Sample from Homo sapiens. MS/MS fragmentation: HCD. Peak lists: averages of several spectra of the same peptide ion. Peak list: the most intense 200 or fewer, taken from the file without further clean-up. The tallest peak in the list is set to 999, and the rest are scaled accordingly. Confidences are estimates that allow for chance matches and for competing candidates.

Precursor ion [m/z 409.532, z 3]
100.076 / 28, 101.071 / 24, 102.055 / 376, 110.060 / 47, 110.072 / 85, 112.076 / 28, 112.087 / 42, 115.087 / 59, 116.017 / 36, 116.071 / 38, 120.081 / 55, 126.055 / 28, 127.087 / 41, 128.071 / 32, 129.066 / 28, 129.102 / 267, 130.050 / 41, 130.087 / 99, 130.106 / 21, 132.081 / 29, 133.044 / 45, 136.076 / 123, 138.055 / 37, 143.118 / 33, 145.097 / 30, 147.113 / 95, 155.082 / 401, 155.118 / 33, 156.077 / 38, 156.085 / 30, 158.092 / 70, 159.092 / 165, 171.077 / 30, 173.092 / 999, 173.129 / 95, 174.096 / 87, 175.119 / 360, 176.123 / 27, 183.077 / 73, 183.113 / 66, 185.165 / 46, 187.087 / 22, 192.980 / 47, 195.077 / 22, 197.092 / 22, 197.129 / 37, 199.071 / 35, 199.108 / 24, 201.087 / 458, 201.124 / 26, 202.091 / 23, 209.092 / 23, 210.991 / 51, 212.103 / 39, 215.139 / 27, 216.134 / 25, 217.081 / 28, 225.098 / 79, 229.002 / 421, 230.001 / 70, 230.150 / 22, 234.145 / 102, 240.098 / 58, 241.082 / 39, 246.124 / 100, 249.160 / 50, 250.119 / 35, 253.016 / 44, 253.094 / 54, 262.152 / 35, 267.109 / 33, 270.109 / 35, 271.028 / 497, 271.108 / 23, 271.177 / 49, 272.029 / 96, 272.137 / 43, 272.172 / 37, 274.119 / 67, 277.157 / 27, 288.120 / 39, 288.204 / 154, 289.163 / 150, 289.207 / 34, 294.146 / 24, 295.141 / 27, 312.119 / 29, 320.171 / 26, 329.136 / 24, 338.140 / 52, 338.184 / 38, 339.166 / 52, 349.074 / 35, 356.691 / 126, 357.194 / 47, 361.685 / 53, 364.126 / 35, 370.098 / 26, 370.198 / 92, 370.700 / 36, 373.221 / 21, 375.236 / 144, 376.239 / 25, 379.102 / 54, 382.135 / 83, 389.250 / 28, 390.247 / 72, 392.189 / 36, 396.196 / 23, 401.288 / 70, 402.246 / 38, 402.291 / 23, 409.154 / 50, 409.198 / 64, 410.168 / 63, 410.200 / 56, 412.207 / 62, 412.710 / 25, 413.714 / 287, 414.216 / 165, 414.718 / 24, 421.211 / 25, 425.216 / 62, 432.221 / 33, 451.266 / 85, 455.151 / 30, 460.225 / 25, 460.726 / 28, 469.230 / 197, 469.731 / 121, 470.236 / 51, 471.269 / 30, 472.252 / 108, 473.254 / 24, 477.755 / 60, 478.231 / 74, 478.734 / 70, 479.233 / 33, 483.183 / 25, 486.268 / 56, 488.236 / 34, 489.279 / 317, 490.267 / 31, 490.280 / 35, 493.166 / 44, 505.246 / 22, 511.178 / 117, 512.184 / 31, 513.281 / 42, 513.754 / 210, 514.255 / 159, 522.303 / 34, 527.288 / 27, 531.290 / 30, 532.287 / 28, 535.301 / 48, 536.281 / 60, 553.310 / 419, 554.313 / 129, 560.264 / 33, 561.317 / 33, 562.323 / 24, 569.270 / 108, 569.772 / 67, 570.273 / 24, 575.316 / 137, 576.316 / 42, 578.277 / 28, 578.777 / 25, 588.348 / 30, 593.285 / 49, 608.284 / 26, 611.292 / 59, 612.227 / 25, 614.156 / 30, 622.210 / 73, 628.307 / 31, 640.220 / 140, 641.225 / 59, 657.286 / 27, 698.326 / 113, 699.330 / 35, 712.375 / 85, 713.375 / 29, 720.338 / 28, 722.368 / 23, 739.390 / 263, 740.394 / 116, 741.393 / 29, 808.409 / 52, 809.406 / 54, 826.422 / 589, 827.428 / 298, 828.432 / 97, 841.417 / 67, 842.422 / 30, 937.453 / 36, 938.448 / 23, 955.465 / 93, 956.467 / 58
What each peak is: 147.113 y1; 234.145 y2; 390.247 y3; 553.310 y4; 277.157 y4^2; 739.390 y5; 370.198 y5^2; 826.422 y6; 413.714 y6^2; 955.465 y7; 478.231 y7^2; 513.754 y8^2; 578.277 y9^2; 201.087 b2; 129.102 y1-H2O; 130.087 y1-NH3; 216.134 y2-H2O; 373.221 y3-NH3; 535.301 y4-H2O; 536.281 y4-NH3; 722.368 y5-NH3; 361.685 y5-NH3^2; 808.409 y6-H2O; 937.453 y7-H2O; 469.230 y7-H2O^2; 505.246 y8-NH3^2; 569.270 y9-H2O^2; 183.077 b2-H2O; 173.092 a2; 199.071 internal ES-H2O; 217.081 internal ES; 246.124 internal SW-CO; 270.109 internal AES-H2O; 274.119 internal SW; 288.120 internal AES; 320.171 internal YR; 593.285 internal SWYR; 102.055 immonium E; 112.087 immonium R-NH3; 136.076 immonium Y; 159.092 immonium W; 130.106 y1-H2O iso1; 174.096 a2 iso1; 202.091 b2 iso1; 370.700 y5^2 iso1; 414.216 y6^2 iso1; 414.718 y6^2 iso2; 469.731 y7-H2O^2 iso1; 470.236 y7-H2O^2 iso2; 478.734 y7^2 iso1; 479.233 y7^2 iso2; 514.255 y8^2 iso1; 554.313 y4 iso1; 569.772 y9-H2O^2 iso1; 570.273 y9-H2O^2 iso2; 578.777 y9^2 iso1; 740.394 y5 iso1; 741.393 y5 iso2; 809.406 y6-H2O iso1; 827.428 y6 iso1; 828.432 y6 iso2; 938.448 y7-H2O iso1; 956.467 y7 iso1
Possible sequences:
* AEAESWYRSK (confident)
Modified residues: none | Monoisotopic mass: 1225.5728 Da | Stretches of unproven order: none